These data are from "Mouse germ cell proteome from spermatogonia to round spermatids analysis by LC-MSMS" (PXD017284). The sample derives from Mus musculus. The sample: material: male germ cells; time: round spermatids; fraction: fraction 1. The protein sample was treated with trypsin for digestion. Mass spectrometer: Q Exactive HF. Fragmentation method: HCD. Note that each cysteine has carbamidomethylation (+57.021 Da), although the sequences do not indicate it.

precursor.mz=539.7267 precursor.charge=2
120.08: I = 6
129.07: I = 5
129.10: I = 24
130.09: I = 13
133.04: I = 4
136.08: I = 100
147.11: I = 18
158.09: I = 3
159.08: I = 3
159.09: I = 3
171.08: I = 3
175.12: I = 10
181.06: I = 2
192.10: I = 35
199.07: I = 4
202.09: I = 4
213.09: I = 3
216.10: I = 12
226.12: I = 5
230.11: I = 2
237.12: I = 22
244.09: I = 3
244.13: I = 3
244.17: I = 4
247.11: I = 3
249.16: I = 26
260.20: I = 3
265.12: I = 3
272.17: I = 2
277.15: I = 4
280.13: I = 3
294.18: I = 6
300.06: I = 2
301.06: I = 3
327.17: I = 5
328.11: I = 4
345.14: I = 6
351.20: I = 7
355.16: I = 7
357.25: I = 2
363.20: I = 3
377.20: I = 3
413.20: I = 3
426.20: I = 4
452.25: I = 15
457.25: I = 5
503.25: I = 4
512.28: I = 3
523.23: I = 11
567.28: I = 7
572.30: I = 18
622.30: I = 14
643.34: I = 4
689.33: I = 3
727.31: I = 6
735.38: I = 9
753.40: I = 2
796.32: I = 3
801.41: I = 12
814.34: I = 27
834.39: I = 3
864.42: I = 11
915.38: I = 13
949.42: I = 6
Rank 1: YTSCDTGFK - confident
Monoisotopic mass: 1077.4437 Da
Share of listed intensity explained: 50%
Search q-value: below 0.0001
Species: Mus musculus
Neutral mass: 1077.439 Da
Explained peaks:
- imm. Y, 136.08
- y7, 814.34
- y1-H2O, 129.10
- a2, 237.12
- y1, 147.11
- y4, 452.25
- y1-NH3, 130.09
- y8, 915.38
- y3, 351.20
- y5, 567.28
- y6, 727.31
- y2, 294.18
- imm. F, 120.08
- imm. C(cam), 133.04
- y2-NH3, 277.15
- b2-H2O, 247.11
- b2, 265.12
- int. TG, 159.08
- y7-H2O, 796.32